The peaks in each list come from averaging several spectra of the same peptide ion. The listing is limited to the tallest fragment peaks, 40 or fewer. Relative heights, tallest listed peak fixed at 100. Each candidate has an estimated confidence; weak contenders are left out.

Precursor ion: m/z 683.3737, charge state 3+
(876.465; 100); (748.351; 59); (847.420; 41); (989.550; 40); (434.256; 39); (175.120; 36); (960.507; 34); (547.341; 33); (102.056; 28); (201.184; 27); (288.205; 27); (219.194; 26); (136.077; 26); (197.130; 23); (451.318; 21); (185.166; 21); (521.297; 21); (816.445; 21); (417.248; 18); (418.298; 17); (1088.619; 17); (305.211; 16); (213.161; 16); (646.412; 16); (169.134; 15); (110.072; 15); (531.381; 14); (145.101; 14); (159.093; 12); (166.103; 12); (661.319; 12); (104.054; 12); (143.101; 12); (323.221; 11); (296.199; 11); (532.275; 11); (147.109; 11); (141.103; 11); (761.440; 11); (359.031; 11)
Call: (+304.21)-ELVDDIVLVSEDEIR, probability 0.99
PTMs: an iTRAQ 8-plex tag on the N-terminus
Calculated monoisotopic mass: 2047.0992 Da
Share of listed intensity explained: 63%
Protein: L-threonine dehydratase catabolic TdcB (tdcB, P0AGF6)
Ion assignments:
  102.056 immonium E
  175.120 y1
  185.166 internal-LV-28
  213.161 internal-LV
  288.205 y2
  305.211 intact tag
  417.248 y3
  434.256 b1
  532.275 y4
  547.341 b2
  646.412 b3
  661.319 y5
  748.351 y6
  761.440 b4
  847.420 y7
  876.465 b5
  960.507 y8
  989.550 b6
  1088.619 b7

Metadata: The sample material stems from Escherichia coli. Method used for fragmentation: HCD.